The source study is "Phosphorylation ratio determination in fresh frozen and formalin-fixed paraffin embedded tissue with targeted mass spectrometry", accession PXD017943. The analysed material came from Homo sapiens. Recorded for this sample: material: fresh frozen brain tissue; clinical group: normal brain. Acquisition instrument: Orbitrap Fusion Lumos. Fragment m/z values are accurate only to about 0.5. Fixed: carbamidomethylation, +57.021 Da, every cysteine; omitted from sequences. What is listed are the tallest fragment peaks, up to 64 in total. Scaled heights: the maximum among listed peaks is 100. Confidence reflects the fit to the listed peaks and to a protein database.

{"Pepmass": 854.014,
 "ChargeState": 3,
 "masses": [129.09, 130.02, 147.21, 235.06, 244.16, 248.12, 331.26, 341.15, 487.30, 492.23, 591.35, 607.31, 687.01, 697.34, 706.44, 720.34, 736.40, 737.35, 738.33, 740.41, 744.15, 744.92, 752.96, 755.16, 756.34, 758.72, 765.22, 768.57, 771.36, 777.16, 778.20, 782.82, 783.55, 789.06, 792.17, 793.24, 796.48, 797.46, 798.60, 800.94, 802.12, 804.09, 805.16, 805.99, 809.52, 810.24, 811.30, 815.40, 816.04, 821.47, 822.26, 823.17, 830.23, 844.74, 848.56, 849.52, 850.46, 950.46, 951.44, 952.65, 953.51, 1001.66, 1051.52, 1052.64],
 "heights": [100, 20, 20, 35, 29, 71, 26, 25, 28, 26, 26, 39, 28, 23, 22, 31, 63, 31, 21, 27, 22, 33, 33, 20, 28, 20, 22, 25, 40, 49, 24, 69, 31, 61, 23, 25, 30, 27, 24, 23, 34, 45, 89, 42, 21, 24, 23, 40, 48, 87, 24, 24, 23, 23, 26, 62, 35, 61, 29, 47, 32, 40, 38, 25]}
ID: KSDGVKESS[+79.9663]ES[+79.9663]TNTTIEDEDTK
Reliability: 20%
Next best: KSDGVKES[+79.9663]SES[+79.9663]TNTTIEDEDTK 20%; KSDGVKES[+79.9663]S[+79.9663]ESTNTTIEDEDTK 15%; KSDGVKESSES[+79.9663]T[+79.9663]NTTIEDEDTK 15%; something unlisted 30%
Precursor neutral mass: 2559.020 Da
Ion assignments, assuming the first: 147.21 y1, 244.16 b5^2+, 248.12 y2, 331.26 b3, 487.30 b5, 492.23 y4, 607.31 y5, 706.44 b13-H3PO4^2+, 736.40 y6, 737.35 y6 iso1, 744.15 y19^3+, 821.47 precursor-H3PO4^3+, 849.52 y7, 850.46 y7 iso1, 950.46 y8, 951.44 y8 iso1, 1051.52 y9, 1052.64 y9 iso1